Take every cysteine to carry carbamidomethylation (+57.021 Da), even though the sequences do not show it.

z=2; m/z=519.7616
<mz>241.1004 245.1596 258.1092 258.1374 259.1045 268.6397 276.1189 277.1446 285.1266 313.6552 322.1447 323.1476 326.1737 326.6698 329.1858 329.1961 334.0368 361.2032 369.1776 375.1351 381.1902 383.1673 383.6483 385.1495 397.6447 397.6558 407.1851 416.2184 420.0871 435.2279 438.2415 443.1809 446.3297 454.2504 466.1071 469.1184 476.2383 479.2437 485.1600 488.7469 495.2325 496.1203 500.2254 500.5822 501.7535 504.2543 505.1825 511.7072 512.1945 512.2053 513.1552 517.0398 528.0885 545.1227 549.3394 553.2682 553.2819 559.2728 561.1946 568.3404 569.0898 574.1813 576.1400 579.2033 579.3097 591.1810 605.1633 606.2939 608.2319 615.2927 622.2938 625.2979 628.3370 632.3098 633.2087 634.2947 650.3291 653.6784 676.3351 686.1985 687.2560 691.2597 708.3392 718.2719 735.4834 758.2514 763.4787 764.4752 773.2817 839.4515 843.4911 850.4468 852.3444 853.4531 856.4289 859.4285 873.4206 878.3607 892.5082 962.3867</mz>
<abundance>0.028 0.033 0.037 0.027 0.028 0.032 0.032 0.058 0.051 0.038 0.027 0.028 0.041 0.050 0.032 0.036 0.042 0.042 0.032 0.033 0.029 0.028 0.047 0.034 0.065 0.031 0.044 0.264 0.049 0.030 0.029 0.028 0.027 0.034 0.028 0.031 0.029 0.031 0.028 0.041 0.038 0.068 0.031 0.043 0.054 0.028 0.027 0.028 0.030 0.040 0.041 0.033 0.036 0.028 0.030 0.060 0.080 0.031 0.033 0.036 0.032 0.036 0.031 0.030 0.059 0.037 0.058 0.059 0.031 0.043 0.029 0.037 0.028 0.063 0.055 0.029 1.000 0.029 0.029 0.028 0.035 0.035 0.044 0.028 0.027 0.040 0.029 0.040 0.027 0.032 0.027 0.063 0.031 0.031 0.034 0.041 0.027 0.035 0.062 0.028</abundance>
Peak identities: 329.1961 is y_3 +PGR, 416.2184 is y_4 +S, 553.2819 is y_5 +H, 277.1446 is y_5^2+, 650.3291 is y_6 +P, 850.4468 is y_8 +SL, 276.1189 is b_3 +TSS, 258.1092 is b_3-H2O
Possible sequences:
#1 TSSLPHSPGR (confident)
Modified residues: none
Molecular formula: C43H71N15O15
Calculated monoisotopic mass: 1037.5254 Da
Precursor error: -16.1 ppm
Cleavages seen: 6 of 9
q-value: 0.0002
Neutral mass: 1037.509 Da
Peptide ends: one end was not made by the enzyme
Residues the ladder does not order: T1-S2, P8-R10

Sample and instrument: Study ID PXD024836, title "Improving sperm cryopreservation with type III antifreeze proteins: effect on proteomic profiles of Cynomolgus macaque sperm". Experimental condition: organism: Macaca fascicularis; material: sperm. Digest: trypsin. Measurements were performed with timsTOF Pro as the instrument.